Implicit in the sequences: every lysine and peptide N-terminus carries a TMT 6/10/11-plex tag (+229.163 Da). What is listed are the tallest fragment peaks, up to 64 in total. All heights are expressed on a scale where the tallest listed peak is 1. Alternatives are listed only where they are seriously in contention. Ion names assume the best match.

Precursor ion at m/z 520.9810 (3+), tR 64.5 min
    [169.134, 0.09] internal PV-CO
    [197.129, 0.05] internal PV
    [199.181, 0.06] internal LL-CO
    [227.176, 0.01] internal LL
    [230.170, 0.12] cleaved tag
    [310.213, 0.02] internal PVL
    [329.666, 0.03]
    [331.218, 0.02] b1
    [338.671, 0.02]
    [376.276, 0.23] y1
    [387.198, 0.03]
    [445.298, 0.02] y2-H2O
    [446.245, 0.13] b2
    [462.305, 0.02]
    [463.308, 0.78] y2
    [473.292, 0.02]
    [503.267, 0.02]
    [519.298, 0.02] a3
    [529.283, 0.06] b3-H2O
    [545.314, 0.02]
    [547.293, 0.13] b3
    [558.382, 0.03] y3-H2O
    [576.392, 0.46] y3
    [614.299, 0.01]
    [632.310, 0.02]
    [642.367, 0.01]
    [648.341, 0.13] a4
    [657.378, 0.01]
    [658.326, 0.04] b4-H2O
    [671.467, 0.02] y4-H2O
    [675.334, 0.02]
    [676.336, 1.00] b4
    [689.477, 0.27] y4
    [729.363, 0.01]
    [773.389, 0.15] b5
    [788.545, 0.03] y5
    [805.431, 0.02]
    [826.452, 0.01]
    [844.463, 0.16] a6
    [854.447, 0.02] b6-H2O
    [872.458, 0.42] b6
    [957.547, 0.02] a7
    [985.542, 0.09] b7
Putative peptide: TDTEPVLLSK
How sure: 99%
Chemical formula: C64[13C]8H123N13[15N]2O22
Share of listed intensity explained: 94%
Bonds covered: 9 of 9
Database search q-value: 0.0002
From protein: Geranylgeranyl transferase type-1 subunit beta (betaggt-I, Q24172)
Species: Drosophila melanogaster
Observed mass: 1559.921 Da

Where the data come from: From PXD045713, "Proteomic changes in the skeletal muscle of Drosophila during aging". The origin of the sample is Drosophila melanogaster. Conditions of this sample: run type: fraction series; strain: w1118; material: thorax (skeletal muscle), male; mixed conditions: age 1 week and 8 weeks; fraction: 15. Digest: trypsin. The peptide ions were fragmented by HCD; the mass spectrometer was Orbitrap Fusion.